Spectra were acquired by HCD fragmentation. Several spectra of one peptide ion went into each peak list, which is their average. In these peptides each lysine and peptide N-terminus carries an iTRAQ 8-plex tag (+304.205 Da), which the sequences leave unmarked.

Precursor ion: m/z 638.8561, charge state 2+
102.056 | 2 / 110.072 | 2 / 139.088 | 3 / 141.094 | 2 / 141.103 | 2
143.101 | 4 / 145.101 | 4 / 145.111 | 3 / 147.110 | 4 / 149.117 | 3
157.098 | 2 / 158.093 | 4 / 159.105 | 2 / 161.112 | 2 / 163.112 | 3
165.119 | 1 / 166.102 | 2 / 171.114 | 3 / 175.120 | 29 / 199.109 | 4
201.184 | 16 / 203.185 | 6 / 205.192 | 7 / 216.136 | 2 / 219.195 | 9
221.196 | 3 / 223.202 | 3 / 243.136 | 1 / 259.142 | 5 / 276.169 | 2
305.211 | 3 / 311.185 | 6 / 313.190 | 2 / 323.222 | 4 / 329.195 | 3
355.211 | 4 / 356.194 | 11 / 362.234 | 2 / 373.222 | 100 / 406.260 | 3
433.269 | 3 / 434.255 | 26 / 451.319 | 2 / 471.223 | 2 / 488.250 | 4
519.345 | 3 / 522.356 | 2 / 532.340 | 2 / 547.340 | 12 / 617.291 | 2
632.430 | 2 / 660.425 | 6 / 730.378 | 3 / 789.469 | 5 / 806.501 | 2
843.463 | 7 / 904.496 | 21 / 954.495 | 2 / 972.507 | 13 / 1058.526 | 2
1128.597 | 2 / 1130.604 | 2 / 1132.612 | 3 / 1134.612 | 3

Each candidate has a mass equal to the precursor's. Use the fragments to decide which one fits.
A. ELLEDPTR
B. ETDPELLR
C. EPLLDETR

A - ELLEDPTR. For the b and y ions, the match counts are 12 for A, 3 for B and 4 for C.

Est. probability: 0.99
Peak annotations: y1 175.120, y2 276.169, y3 373.222, y4 488.250, y5 617.291, y6 730.378, y7 843.463, b1 434.255, b2 547.340, b3 660.425, b4 789.469, b5 904.496, y1-NH3 158.093, y2-NH3 259.142, y3-H2O 355.211, y3-NH3 356.194, y4-NH3 471.223, a1 406.260, a2 519.345, a3 632.430, internal-PT-CO 171.114, internal-PT 199.109, internal-LE 243.136, imm E 102.056, tag ion 305.211